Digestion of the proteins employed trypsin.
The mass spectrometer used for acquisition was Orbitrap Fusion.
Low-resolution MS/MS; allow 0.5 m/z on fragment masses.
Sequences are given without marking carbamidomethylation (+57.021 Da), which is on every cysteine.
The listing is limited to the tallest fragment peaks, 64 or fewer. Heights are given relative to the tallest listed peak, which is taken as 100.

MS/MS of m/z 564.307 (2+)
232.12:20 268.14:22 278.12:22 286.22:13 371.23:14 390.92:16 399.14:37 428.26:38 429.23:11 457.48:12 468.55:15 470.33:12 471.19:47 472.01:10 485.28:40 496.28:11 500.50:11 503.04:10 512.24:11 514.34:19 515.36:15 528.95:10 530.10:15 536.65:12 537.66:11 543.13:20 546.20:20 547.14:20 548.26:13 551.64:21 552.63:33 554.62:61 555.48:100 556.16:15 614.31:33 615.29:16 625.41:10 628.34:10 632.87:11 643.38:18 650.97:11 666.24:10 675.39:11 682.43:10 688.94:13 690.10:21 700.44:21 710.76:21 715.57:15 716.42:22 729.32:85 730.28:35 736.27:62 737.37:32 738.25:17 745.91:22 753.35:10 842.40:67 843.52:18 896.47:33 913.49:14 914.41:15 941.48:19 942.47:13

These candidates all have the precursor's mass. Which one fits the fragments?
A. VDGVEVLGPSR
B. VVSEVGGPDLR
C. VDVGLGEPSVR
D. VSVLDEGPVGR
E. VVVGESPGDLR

VSVLDEGPVGR, candidate D. Number of matched b and y ions: 8 for A, 6 for B, 4 for C, 14 for D and 1 for E.

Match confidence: 0.99
Fragment assignments:
mz,ion
555.48,precursor-H2O++
729.32,y7
842.40,y8
471.19,y9++
485.28,y5
428.26,y4
399.14,b4
730.28,y7 iso1
614.31,y6
896.47,b9
268.14,b3-H2O
700.44,b7
232.12,y2
514.34,b5
941.48,y9
643.38,b6
843.52,y8 iso1
615.29,y6 iso1
371.23,a4
286.22,b3
942.47,y9 iso1
496.28,b5-H2O
429.23,y4 iso1